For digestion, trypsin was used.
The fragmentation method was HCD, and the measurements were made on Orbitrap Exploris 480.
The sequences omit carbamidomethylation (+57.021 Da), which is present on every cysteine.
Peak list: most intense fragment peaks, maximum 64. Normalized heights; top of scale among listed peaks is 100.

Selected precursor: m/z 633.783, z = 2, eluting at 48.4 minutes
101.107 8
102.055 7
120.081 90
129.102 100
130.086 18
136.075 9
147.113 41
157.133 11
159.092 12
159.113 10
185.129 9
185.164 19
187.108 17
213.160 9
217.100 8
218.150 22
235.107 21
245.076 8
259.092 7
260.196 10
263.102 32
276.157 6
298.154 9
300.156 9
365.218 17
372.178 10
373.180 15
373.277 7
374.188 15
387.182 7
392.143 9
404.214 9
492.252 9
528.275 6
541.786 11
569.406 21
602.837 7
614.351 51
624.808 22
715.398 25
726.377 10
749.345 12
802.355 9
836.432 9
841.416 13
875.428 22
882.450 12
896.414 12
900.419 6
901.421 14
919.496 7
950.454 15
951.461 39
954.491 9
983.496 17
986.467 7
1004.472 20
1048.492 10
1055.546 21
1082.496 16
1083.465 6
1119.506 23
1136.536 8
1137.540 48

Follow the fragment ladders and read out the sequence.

Neutral precursor mass: 1265.551 Da, from m/z 633.783 at charge 2+.

Take water plus a proton (19.018) as the start and read the y series from the C-terminus:
y1 147.113: +128.095 = K
y2 276.157: +129.044 = E
y3 404.214: +128.057 = Q
y5 614.351: +210.137 = possibly L/I + P
y6 715.398: +101.047 = T
y7 875.428: +160.030 = C(+57.02)
y8 1004.472: +129.044 = E
y9 1119.506: +115.034 = D
From the final y ion to the full peptide (MH+): 147.05 = F

Series: b; read from: N-terminus; start: a proton (1.007):
b2 263.102: +262.095 = possibly D + F, or M + M
b3 392.143: +129.041 = E

Partial sequence: FDECT{210.137}QEK.

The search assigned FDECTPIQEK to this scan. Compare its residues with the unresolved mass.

The gap of 210.137 is PI, calculated 210.137.
The whole peptide comes to 1265.560 Da, against 1265.551 measured.

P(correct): 90%
Peaks accounted for:
- y1, 147.11
- y2, 276.16
- y3, 404.21
- y5, 614.35
- y6, 715.40
- y7, 875.43
- y8, 1004.47
- y9, 1119.51
- b2, 263.10
- b3, 392.14
- y1-H2O, 129.10
- y1-NH3, 130.09
- y8-H2O, 986.47
- a2, 235.11
- Imm-K, 101.11
- Imm-E, 102.06
- Imm-F, 120.08
Probably co-isolated: KWDENQVFAK, charge 2, m/z 632.82; its peaks: y2 218.15, y3 365.22, b7 900.42, y8 950.45, y9 1136.54